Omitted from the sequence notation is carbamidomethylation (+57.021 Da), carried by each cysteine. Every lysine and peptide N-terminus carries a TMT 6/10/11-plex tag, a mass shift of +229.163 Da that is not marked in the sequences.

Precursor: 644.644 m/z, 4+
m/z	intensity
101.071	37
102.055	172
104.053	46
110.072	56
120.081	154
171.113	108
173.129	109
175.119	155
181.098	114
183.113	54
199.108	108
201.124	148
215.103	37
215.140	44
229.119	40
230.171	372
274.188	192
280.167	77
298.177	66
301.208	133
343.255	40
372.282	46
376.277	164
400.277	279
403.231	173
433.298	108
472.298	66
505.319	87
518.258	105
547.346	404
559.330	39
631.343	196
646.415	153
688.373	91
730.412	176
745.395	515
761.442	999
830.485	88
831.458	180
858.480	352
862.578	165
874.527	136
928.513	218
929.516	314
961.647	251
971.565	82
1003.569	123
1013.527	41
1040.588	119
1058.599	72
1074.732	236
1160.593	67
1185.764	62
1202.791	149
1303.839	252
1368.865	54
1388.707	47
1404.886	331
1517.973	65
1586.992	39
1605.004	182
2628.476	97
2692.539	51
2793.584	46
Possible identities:
  IESEGLLSLTTQLVKEK, 0.99
Calculated monoisotopic mass: 2574.5453 Da; Intensity explained: 42%; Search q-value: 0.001; From protein: Small ribosomal subunit protein mS27 (MRPS27, Q92552); Position in protein: 347-363; Stretches of unproven order: none
Peak annotations:
y1 +K: 376.277
y2 +E: 505.319
y3 +K: 862.578
y4 +V: 961.647
y5 +L: 1074.732
y6 +Q: 1202.791
y7 +T: 1303.839
y8 +T: 1404.886
y9 +L: 1517.973
y10 +S: 1605.004
b1 +I: 343.255
b2 +E: 472.298
b3 +S: 559.330
b4 +E: 688.373
b5 +G: 745.395
b6 +L: 858.480
b7 +L: 971.565
b8 +S: 1058.599
y6-NH3: 1185.764
y10-H2O: 1586.992
b8-H2O: 1040.588
a6: 830.485
Q immonium: 101.071
E immonium: 102.055
cleaved tag: 230.171

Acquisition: In terms of species, the sample is from Homo sapiens. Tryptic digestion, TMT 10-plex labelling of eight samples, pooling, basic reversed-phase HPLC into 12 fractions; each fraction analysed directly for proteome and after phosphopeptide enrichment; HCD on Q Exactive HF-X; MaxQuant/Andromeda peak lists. Sample details: strain: iPSC line with NKX2-1 GFP and SFTPC tdTomato reporters; material: iPSC-derived alveolar epithelial type 2 cells; genotype: doxycycline-inducible KRAS G12D in AAVS1; extract: whole proteome; tmt mix: doxycycline vs vehicle. The proteins had been digested by trypsin. Which instrument? Q Exactive HF-X. Processing: isotope clusters collapsed and converted to charge 1; other peaks left as measured.